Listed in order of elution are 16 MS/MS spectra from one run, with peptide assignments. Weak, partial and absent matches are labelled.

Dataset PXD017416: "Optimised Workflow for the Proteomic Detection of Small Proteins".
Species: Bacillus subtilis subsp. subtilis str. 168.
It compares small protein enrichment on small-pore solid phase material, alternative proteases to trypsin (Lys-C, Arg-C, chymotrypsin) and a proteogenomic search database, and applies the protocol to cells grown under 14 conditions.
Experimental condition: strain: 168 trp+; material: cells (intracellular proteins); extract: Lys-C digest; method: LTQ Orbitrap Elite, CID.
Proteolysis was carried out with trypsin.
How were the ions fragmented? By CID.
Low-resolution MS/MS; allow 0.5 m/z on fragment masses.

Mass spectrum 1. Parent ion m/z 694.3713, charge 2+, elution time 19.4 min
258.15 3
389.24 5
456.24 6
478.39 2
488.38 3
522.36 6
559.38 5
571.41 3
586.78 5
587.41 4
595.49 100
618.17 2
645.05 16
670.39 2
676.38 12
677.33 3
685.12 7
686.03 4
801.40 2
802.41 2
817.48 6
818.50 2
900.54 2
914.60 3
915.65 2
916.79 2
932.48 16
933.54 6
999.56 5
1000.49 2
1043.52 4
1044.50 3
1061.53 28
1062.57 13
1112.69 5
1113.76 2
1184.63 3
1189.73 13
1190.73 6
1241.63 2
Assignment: VVKEDEEAVLEK (confidence 99%)
Peaks accounted for:
y10^2+ 595.49
y9 1061.53
y11^2+ 645.05
y8 932.48
y9 13C 1062.57
y10 1189.73
y7 817.48
y8 13C 933.54
b4 456.24
y9-H2O^2+ 522.36
y10 13C 1190.73
y5 559.38
y3 389.24
b9 999.56
b10 1112.69
y9-H2O 1043.52
y2-H2O 258.15
b5 571.41
y8-H2O 914.60
y4 488.38
b8 900.54
b11 1241.63
b9 13C 1000.49
y6-H2O 670.39
y7 13C 818.50
b10 13C 1113.76
a7 801.40
y8-H2O 13C 915.65

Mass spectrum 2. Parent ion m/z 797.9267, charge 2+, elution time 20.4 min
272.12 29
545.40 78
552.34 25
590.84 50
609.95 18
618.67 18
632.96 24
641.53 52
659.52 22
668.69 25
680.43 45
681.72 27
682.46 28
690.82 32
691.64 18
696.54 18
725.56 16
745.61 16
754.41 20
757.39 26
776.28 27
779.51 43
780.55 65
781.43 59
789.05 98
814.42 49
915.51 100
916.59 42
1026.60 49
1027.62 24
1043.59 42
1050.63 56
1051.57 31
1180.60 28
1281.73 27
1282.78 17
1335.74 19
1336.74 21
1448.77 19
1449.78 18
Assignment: TLVTHQTGPDGQ[Deamidated]VIK (confidence 95%)
Peaks accounted for:
y9 915.51
p-H2O^2+ 789.05
y5 545.40
b10 1050.63
y12^2+ 641.53
y11^2+ 590.84
y8 814.42
b6 680.43
y10 1043.59
y9 13C 916.59
y13^2+ 690.82
b10 13C 1051.57
y11 1180.60
y12 1281.73
y7 757.39
b5 552.34
b13 1335.74
b14 1448.77
b14 13C 1449.78
y12 13C 1282.78

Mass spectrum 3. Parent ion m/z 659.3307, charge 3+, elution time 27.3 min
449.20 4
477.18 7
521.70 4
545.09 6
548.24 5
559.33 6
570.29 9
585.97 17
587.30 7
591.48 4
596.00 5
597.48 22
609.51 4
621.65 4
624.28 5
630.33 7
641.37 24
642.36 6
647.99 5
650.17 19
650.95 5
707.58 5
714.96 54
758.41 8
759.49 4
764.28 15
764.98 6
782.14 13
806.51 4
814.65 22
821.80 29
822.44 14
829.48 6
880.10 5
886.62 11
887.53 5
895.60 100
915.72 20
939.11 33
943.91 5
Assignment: VSFDVEQ[Deamidated]GARGAQAANVQK (confidence 80%); VSFDVEQGARGAQ[Deamidated]AANVQK (confidence 10%)
Peaks accounted for, assuming the first:
y17^2+ 895.60
y14^2+ 714.96
y18^2+ 939.11
y16^2+ 821.80
y17^3+ 597.48
b18^2+ 915.72
y13^2+ 650.17
y12^2+ 585.97
y15^2+ 764.28
y9 or y17-H2O^2+ 886.62
y7 758.41
y6 630.33
y5 559.33
y8 829.48
b5 548.24
b4 449.20
b7 806.51
y7 13C 759.49

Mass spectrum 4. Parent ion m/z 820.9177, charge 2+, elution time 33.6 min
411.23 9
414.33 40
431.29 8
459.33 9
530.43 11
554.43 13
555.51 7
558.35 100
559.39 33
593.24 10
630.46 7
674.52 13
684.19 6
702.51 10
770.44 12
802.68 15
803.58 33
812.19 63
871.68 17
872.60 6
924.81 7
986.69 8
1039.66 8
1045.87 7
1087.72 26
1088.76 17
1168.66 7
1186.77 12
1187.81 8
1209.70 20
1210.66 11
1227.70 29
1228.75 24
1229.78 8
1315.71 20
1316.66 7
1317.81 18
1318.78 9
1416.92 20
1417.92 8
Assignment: no reliable match

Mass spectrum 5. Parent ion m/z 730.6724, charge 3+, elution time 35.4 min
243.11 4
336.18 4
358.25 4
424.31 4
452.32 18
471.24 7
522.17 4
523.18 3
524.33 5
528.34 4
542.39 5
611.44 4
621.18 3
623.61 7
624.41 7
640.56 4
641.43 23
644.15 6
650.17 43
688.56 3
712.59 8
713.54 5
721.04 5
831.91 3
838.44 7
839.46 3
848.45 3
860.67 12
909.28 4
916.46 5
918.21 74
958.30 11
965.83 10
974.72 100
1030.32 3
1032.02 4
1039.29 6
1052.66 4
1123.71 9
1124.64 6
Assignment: LEIN[Deamidated]GTDAEAERDVEGDVEK (confidence 40%)
Peaks accounted for:
y18^2+ 974.72
y17^2+ 918.21
y18^3+ 650.17
y16^2+ 860.67
b18^2+ 958.30
y18-H2O^2+ or y18-NH3^2+ 965.83
b4 471.24
y19^2+ 1039.29
a9 916.46
b2 243.11
b6-H2O 611.44
y3-NH3 358.25
b5 528.34
y15^2+ 831.91
y12^2+ 688.56

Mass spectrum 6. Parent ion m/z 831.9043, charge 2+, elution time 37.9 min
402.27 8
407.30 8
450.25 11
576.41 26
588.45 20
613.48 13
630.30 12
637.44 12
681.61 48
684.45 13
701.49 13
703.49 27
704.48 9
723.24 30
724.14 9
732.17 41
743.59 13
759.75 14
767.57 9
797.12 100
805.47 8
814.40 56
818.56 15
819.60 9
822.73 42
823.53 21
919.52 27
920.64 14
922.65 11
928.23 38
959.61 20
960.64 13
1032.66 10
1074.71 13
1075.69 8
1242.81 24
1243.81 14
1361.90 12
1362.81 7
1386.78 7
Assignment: AETPDQVVWTEPYK (confidence 80%)
Peaks accounted for:
y11^2+ 681.61
p-H2O^2+ 822.73
y12^2+ 732.17
y11 1361.90
y5 637.44
y7 922.65
y3 407.30
y6-H2O 805.47
y11 13C 1362.81

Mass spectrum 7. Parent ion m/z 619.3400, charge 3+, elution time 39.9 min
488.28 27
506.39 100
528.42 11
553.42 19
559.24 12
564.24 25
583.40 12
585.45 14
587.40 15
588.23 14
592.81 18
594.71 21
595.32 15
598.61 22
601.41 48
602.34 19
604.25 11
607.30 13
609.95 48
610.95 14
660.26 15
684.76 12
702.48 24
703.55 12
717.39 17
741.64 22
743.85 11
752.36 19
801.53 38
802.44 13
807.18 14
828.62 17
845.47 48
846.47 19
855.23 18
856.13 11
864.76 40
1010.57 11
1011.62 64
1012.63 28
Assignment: KDE[Carbamidomethyl]ETGKPLVDVILDK (confidence 30%); KDEE[Carbamidomethyl]TGKPLVDVILDK (confidence 30%); KD[Carbamidomethyl]EETGKPLVDVILDK (confidence 10%)
Peaks accounted for, assuming the first:
y9^2+ 506.39
y9 1011.62
b7 845.47
y15^2+ 864.76
y7 801.53
y9 13C 1012.63
y4 488.28
y6 702.48
b13^2+ 741.64
b7 13C 846.47
b6 717.39
y5 587.40
b5 660.26
y14^2+ 807.18
y7 13C 802.44
b4 559.24
y6 13C 703.55
b9^2+ 528.42

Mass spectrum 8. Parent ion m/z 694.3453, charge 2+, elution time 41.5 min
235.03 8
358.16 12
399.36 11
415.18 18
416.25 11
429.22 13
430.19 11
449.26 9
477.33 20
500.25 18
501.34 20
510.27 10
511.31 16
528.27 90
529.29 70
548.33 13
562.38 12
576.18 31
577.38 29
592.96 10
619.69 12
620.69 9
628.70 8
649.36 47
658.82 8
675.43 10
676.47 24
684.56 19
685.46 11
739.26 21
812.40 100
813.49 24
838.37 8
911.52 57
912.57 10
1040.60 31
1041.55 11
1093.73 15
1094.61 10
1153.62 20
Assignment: YALQ[Deamidated]VYPEEFK (confidence 99%)
Peaks accounted for:
y6 812.40
y7 911.52
y5 649.36
y8 1040.60
b5 576.18
y6 13C 813.49
b6 739.26
y9 1153.62
b4 477.33
a5 548.33
y8 13C 1041.55
y7 13C 912.57
a4 449.26
b2 235.03

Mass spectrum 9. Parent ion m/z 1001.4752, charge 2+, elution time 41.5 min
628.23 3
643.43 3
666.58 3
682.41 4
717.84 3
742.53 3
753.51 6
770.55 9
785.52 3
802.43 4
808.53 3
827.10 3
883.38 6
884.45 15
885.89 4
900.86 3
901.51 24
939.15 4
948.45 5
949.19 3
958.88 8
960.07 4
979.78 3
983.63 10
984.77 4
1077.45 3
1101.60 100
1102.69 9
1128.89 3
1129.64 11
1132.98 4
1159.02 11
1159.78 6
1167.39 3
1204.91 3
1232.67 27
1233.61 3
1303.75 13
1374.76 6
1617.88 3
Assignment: GEVVNEAAMPD[Carbamidomethyl]LTDDQLK (confidence 15%); GEVVNEAAMPDLTDD[Carbamidomethyl]QLK (confidence 10%); GEVVNEAAMPDLTD[Carbamidomethyl]DQLK (confidence 10%)
Peaks accounted for, assuming the first:
y9 1101.60
y10 1232.67
b9 901.51
b9-NH3 884.45
y11 1303.75
y9 13C 1102.69
b8 770.55
y12 1374.76
b8-NH3 753.51
b7-NH3 682.41
b6 628.23
y11-H2O^2+ 643.43
y10 13C 1233.61
y14 1617.88
a8 742.53

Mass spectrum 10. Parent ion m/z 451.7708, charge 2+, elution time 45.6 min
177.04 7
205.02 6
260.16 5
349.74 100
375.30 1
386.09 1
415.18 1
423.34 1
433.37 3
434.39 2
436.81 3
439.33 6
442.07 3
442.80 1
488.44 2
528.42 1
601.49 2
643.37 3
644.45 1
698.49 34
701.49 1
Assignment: GFPLIDIK (confidence 99%)
Peaks accounted for:
y6^2+ 349.74
y6 698.49
a2 177.04
b2 205.02
y2 260.16
b6 643.37
y3 375.30
b6 13C 644.45

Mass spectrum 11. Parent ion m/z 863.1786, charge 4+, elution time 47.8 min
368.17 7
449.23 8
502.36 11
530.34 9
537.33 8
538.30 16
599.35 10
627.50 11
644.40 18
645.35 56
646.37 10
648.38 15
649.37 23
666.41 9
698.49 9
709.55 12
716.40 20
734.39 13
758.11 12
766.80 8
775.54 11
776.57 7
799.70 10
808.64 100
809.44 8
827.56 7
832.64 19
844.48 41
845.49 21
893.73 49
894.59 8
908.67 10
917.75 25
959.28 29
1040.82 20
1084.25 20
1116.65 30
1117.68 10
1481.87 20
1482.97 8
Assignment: ISPIRGGTDGSQLSYMGLPTPNIFTGGENFHGK at M+1 (confidence 60%); ISPIRGGTDGSQLSYMGLPTPN[Deamidated]IFTGGENFHGK (confidence 15%)
Peaks accounted for, assuming the first:
y15^2+ 808.64
y17^2+ 893.73
y18^2+ 959.28
b18^2+ 917.75
y19^2+ 1040.82
y20^2+ 1084.25
b16^2+ or y23^3+ 832.64
y13^2+ 709.55
b18-H2O^2+ 908.67
b15^2+ 766.80
b9^2+ 449.23
y8-H2O 827.56

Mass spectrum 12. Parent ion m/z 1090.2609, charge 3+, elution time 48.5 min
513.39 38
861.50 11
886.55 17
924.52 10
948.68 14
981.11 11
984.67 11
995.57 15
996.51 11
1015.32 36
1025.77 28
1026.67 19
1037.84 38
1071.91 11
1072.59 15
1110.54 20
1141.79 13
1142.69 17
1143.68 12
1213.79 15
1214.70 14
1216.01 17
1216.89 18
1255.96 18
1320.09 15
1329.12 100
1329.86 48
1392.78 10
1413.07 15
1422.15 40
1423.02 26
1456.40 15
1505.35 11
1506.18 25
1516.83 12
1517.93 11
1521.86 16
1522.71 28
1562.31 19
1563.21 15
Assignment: LISIGEPQPDATRVVYFELN[Deamidated]GQPREVVIK (confidence 70%)
Peaks accounted for:
y23^2+ 1329.12
y25^2+ 1422.15
y9^2+ 513.39
y27^3+ or y17-H2O^2+ 1015.32
y9 1025.77
y19^2+ 1110.54
b28^2+ 1562.31
y9 13C 1026.67
y21^2+ 1216.01
y27^2+ 1521.86
b16-H2O^2+ 861.50
b27^2+ 1505.35

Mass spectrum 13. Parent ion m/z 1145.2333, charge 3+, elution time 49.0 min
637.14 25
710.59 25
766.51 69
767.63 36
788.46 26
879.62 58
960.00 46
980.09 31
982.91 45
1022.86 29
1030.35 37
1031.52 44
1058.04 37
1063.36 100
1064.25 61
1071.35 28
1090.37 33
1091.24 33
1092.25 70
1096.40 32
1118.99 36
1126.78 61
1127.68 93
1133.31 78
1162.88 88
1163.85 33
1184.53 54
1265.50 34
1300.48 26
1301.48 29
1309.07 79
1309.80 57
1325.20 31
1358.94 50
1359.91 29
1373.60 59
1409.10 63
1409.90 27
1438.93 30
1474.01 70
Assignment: QDNEEAESYWSERLAGFEQ[Deamidated]PSVLPGRLPVK at M+1 (confidence 85%)
Peaks accounted for:
y11 1162.88
y23^2+ 1309.07
y26^2+ 1474.01
y7 766.51
y25^2+ 1409.10
y24^2+ or b24-H2O^2+ 1373.60
y8 879.62
b20^2+ or y21^2+ 1184.53
y18^2+ or y26^3+ 982.91
y7 13C 767.63
y20^2+ 1091.24
y11 13C 1163.85
b18^2+ 1071.35
a7 788.46
y23-H2O^2+ 1300.48

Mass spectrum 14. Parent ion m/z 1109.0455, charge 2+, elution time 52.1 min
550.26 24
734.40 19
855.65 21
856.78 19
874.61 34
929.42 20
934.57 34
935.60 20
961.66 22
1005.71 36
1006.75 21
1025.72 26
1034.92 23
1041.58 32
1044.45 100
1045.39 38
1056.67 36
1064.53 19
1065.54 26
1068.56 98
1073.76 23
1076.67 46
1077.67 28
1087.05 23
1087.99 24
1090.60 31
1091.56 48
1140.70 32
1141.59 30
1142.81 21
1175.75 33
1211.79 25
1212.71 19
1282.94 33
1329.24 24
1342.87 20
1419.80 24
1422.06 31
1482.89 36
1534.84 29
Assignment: STEINHDMLVAAAEAIAAC[Carbamidomethyl]TK at M+1 (confidence 90%)
Peaks accounted for:
y11 1076.67
y10 1005.71
b14 1482.89
y9 934.57
y12 1175.75
b10 1140.70
b9 1041.58
y15 1534.84
y11 13C 1077.67
b11 1211.79
y5 550.26
y14 1419.80
y10 13C 1006.75
y9 13C 935.60
b11 13C 1212.71
y7 734.40

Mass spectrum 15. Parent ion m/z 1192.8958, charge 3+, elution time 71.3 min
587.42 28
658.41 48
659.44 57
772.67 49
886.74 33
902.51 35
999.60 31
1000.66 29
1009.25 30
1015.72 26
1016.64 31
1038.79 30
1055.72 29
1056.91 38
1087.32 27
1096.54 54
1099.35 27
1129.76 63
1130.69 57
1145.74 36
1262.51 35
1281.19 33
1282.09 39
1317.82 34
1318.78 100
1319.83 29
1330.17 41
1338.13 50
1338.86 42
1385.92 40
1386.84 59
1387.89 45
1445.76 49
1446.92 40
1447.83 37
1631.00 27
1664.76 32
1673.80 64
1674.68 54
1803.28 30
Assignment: MSDLLQDVNQQLDQ[Deamidated]TAN[Deamidated]TLESTDQDIANQIRG (confidence 20%); MSDLLQDVNQQLDQTAN[Deamidated]TLESTDQ[Deamidated]DIANQIRG (confidence 15%); MSDLLQDVNQQLDQ[Deamidated]TANTLESTDQ[Deamidated]DIANQIRG (confidence 15%); MSDLLQDVNQ[Deamidated]QLDQ[Deamidated]TANTLESTDQDIANQIRG (confidence 5%)
Peaks accounted for, assuming the first:
y10 1129.76
y20^2+ 1096.54
y24^2+ 1338.13
y6 658.41
b12 1385.92
b23^2+ 1282.09
b8 902.51
y12 1317.82
y8 886.74
y23^2+ 1281.19
b9 1016.64
y5 587.42

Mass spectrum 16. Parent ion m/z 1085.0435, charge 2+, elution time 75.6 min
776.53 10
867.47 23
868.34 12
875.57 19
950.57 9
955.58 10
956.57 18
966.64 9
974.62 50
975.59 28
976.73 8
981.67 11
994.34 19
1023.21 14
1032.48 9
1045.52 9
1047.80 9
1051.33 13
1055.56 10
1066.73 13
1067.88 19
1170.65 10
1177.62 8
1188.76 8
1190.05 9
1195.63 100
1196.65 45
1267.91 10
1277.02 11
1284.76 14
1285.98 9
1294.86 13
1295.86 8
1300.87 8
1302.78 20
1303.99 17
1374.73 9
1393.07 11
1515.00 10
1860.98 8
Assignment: YSPDSIIVVLTNPVDAMTYA (confidence 90%)
Peaks accounted for:
y11 1195.63
b9 974.62
y11 13C 1196.65
b9 13C 975.59
y8 867.47
b12 1302.78
b8 875.57
b9-H2O 956.57
b12-H2O 1284.76
y12 1294.86
y8 13C 868.34
y9 981.67
b11-H2O 1170.65
b7 776.53
b11 1188.76
y12 13C 1295.86
y11-H2O 1177.62